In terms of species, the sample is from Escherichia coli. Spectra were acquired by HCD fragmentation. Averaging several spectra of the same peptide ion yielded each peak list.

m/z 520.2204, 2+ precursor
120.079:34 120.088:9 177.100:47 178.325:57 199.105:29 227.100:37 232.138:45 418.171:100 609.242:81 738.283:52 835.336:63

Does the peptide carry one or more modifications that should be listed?
No modifications to list.

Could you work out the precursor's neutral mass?
From (m/z − 1.00728) × 2 we get 1038.426 Da.

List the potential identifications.
1. GFPEMMDGR	almost certain

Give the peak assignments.
418.171: y7++ | 609.242: y5 | 835.336: y7 | 738.283: y6 | 177.100: a2 | 232.138: y2 | 227.100: PE internal | 120.079: imm(F) | 199.105: PE-CO internal